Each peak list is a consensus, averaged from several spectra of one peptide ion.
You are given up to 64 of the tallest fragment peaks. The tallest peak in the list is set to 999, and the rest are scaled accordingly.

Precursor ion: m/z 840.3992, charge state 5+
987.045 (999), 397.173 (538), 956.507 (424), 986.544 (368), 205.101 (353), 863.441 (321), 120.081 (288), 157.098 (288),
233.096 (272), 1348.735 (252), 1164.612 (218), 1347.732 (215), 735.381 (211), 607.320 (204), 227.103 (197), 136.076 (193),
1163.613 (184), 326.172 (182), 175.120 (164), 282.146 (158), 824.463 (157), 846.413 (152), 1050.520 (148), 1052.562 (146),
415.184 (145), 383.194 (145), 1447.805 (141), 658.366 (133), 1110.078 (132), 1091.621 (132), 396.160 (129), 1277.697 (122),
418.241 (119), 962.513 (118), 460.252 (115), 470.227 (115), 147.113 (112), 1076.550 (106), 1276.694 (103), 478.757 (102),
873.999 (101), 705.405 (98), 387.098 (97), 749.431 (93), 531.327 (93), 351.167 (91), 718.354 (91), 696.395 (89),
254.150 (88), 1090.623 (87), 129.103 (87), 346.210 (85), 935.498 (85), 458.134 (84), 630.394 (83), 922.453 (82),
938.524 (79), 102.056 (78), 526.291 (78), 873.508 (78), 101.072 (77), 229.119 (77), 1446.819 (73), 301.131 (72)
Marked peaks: 147.113 [y1 +K], 346.210 [y3 +AQ], 460.252 [y4 +N], 607.320 [y5 +F], 735.381 [y6 +Q], 863.441 [y7 +Q], 962.513 [y8 +V], 1076.550 [y9 +N], 922.453 [y17++], 233.096 [b2 +TM], 396.160 [b3 +Y], 129.103 [y1-H2O], 718.354 [y6-NH3], 846.413 [y7-NH3], 205.101 [a2], 383.194 [internal-PGID], 101.072 [imm. Q], 102.056 [imm. E], 120.081 [imm. F], 136.076 [imm. Y]
Sequences that fit: {"TMYATLEEAIDAAREEFLADNPGIDAENANVQQFNAQK": 0.90}
Mods: none; Formula: C180H277N49O65S; Share of listed intensity explained: 30%; Bond coverage: 11 of 37; Order not shown by the fragments: T1-M2, A4-N21, P22-A29, A36-Q37

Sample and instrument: Derived from Escherichia coli. The experiment used HCD for fragmentation.